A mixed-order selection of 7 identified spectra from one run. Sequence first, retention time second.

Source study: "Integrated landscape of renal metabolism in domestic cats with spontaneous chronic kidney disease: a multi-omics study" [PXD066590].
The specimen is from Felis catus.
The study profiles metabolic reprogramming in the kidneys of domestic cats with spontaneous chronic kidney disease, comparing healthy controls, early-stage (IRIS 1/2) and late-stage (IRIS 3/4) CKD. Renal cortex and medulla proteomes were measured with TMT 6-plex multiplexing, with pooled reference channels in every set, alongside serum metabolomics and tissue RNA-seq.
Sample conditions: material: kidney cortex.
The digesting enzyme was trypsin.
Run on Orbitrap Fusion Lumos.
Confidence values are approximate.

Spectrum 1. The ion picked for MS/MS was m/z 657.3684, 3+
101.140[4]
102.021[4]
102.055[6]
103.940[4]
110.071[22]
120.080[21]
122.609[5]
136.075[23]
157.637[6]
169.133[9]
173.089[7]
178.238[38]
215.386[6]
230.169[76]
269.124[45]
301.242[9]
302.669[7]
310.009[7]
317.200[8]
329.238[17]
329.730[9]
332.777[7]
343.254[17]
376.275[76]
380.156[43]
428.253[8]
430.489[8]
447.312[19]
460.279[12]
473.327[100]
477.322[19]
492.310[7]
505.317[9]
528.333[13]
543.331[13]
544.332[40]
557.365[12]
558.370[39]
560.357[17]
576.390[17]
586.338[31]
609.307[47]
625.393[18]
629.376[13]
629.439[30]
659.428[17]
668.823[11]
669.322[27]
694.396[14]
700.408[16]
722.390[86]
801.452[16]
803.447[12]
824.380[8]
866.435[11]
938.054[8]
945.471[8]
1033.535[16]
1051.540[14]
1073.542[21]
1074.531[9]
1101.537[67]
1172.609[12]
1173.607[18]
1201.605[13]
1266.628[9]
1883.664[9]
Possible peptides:
  [TMT6plex]-LIEDTYSPVM[Oxidation]VTK[TMT6plex] | firm, 99%
Fragment annotation: intact tag (230.169), y1 (376.275), immonium Y (136.075), y2 (477.322), y4-CH4SO (659.428), b1 (343.254), y3 (576.390), b7-H2O (1033.535), b4 (700.408), b5 (801.452), b7 (1051.540), y6^2 (460.279), immonium E (102.055)
Retention time: 121.5 min

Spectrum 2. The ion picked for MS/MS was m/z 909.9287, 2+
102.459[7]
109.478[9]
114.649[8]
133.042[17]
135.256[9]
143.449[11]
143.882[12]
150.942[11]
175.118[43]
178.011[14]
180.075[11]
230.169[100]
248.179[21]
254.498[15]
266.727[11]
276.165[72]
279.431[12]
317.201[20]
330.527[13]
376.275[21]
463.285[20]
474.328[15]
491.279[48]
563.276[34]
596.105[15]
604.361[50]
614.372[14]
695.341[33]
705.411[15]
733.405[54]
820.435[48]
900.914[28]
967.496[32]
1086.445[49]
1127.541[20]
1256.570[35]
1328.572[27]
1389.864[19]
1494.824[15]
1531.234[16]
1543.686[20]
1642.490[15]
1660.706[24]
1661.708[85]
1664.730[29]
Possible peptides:
  [TMT6plex]-GGFLESFC[Carbamidomethyl]ESAETR | firm, 99%
Fragment annotation: intact tag (230.169), y2 (276.165), b5 (733.405), b4 (604.361), y9 (1086.445), b3 (491.279), b6 (820.435), y1 (175.118), b9 (1256.570), y5 (563.276), b7 (967.496), prec-H2O^2 (900.914), y11 (1328.572), b12 (1543.686), b8 (1127.541), a3 (463.285), immonium C(cam) (133.042), a5 (705.411)
Retention time: 119.8 min

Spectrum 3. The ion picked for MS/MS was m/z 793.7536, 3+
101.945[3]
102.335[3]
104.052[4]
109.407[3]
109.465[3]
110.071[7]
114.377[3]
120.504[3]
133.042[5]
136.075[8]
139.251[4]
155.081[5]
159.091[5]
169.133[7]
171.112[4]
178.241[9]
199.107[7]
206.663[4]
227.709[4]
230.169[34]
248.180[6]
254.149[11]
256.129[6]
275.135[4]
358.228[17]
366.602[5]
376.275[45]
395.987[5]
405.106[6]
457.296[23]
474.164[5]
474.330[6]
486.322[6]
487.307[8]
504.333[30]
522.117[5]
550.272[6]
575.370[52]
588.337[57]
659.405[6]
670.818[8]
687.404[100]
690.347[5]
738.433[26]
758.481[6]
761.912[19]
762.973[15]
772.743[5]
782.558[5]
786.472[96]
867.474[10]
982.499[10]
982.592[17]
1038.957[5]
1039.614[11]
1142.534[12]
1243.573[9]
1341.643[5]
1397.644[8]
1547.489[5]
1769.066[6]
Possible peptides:
  [TMT6plex]-QVMVVPVGPTC[Carbamidomethyl]DEYAQK[TMT6plex] | firm, 99%
Fragment annotation: b4 (687.404), b5 (786.472), b3 (588.337), y3 (575.370), y1 (376.275), intact tag (230.169), y2 (504.333), y4 (738.433), b2 (457.296), b1 (358.228), b7 (982.592), y7 (1142.534), b8 (1039.614), internal PVG (254.149), y6 (982.499), y5 (867.474), y8 (1243.573), immonium Y (136.075), y2-NH3 (487.307), y10 (1397.644), y9^2 (670.818), internal PT (199.107), internal C[Carbamidomethyl]DE (405.106), a4 (659.405), y2-H2O (486.322), internal GPT (256.129), a5 (758.481), internal GP (155.081), internal PTC[Carbamidomethyl]D (474.164), immonium C(cam) (133.042), internal PT-CO (171.112), immonium M (104.052)
Retention time: 117.7 min

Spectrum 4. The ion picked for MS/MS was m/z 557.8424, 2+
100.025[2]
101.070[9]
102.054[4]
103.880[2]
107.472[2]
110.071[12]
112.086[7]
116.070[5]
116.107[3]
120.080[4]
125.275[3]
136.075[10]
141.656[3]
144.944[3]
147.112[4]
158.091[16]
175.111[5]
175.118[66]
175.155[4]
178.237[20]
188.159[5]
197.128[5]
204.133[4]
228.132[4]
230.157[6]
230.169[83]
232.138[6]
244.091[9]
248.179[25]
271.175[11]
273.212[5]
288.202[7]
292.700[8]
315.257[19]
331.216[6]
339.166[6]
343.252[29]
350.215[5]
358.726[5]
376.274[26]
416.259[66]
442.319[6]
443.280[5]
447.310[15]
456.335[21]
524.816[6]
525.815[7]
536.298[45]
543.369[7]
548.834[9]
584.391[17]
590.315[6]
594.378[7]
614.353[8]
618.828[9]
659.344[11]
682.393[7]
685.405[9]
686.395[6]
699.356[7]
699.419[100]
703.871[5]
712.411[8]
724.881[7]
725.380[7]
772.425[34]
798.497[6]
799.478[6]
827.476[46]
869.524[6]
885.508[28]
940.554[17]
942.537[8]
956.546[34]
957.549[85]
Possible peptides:
  [TMT6plex]-LLQDQLR | good, 95%
Fragment annotation: b4 (699.419), intact tag (230.169), y1 (175.118), y3 (416.259), b5 (827.476), y6 (772.425), b1 (343.252), b2 (456.335), a1 (315.257), b6 (940.554), b3 (584.391), y1-NH3 (158.091), y5 (659.344), y2-NH3 (271.175), prec-H2O^2 (548.834), immonium Q (101.070), internal QD (244.091), immonium R-NH3 (112.086), b4-NH3 (682.393), y2 (288.202), a5 (799.478)
Retention time: 62.5 min

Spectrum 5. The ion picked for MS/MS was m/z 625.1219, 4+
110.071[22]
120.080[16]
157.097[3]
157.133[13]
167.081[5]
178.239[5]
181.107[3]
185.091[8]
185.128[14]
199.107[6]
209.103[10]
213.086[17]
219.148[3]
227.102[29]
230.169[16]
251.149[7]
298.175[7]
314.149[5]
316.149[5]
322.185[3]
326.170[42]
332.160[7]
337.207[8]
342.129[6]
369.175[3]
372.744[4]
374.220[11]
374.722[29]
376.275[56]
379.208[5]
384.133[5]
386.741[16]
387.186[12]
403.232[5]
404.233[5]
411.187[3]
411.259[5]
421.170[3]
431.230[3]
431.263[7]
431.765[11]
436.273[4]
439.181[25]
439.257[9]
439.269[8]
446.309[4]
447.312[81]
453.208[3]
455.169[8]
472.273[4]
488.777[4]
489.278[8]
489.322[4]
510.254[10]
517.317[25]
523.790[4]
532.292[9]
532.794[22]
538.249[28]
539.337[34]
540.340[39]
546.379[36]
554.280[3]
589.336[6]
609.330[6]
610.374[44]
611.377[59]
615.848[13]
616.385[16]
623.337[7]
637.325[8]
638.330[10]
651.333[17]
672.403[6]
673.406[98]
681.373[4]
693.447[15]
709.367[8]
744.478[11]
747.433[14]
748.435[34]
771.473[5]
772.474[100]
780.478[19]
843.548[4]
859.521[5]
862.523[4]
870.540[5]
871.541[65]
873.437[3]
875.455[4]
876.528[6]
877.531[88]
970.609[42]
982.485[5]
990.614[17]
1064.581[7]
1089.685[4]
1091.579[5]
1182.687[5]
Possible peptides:
  [TMT6plex]-SSLVGVVVPDPEVLPSFVAK[TMT6plex] | firm, 99%
Fragment annotation: b6 (772.474), b5 (673.406), y6 (877.531), y2 (447.312), b7 (871.541), y1 (376.275), b8 (970.609), internal PEV (326.170), y3 (546.379), internal PE (227.102), internal PDPEV (538.249), b3 (517.317), internal PDPE (439.181), y5 (780.478), y7 (990.614), internal PDPEVL (651.333), internal PD (213.086), intact tag (230.169), b4 (616.385), immonium F (120.080), y4 (693.447), a6 (744.478), internal PEVL (439.257), internal PS (185.091), y6^2 (439.269), internal PEVLPS (623.337), internal PSF (332.160), internal LPS (298.175), internal DPE (342.129), internal PE-CO (199.107), y6-H2O (859.521), internal PS-H2O (167.081), internal PSF-H2O (314.149), b10 (1182.687), b2 (404.233), a3 (489.322), a7 (843.548), y8 (1089.685), internal VG (157.097), internal PSFV (431.230)
Retention time: 155.9 min

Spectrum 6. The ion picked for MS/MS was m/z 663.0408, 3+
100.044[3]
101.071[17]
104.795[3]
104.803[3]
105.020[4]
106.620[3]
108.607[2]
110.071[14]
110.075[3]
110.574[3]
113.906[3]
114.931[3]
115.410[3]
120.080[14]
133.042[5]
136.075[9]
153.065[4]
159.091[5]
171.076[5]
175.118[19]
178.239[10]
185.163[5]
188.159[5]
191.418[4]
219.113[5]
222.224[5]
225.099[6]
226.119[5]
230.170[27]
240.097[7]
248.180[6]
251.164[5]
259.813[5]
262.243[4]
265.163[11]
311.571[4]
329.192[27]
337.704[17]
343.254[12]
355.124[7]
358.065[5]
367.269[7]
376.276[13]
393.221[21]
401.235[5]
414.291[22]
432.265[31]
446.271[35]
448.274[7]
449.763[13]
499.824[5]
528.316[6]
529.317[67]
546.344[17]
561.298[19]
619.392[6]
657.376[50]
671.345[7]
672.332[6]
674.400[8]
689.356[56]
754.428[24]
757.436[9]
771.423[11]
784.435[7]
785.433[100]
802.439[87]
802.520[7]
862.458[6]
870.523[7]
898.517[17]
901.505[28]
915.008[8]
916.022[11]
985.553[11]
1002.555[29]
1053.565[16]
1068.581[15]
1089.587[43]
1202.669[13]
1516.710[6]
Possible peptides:
  [TMT6plex]-LADQQLSTVIQDTAVR | firm, 99%
Fragment annotation: b5 (785.433), y7 (802.439), b3 (529.317), y6 (689.356), b4 (657.376), y10 (1089.587), y4 (446.271), y9 (1002.555), y8 (901.505), intact tag (230.170), b2 (414.291), y5 (561.298), y1 (175.118), b6 (898.517), immonium Q (101.071), b8-H2O (1068.581), y11 (1202.669), b1 (343.254), b7 (985.553), a5 (757.436), y7-H2O (784.435), a6 (870.523), y6-H2O (671.345), y6-NH3 (672.332)
Retention time: 128.1 min

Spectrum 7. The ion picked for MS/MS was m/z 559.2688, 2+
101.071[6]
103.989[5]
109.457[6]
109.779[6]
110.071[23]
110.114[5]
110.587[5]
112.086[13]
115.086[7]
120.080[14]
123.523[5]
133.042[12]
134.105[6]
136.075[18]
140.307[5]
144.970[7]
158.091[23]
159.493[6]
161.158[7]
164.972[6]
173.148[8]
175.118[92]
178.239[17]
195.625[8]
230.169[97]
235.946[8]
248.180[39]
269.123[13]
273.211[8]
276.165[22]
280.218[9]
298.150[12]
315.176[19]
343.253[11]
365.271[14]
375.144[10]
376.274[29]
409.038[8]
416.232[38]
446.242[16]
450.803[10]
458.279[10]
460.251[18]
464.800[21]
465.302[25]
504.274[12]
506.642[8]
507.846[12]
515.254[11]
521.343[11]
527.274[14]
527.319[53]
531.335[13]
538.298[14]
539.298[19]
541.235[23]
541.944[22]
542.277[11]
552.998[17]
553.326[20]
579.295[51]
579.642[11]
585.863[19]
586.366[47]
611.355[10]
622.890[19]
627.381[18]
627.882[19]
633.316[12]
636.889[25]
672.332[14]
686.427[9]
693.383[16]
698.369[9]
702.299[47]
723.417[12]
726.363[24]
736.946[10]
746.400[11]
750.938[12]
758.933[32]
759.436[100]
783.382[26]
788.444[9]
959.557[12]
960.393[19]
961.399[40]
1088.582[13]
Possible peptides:
  [TMT6plex]-ADYFGC[Carbamidomethyl]R | good, 90%
Fragment annotation: intact tag (230.169), y1 (175.118), b3 (579.295), y5 (702.299), b2 (416.232), b5 (783.382), b4 (726.363), y1-NH3 (158.091), immonium Y (136.075), immonium F (120.080), immonium R-NH3 (112.086), immonium C(cam) (133.042), y3-NH3 (375.144), a4 (698.369), a1 (273.211)
Retention time: 41.7 min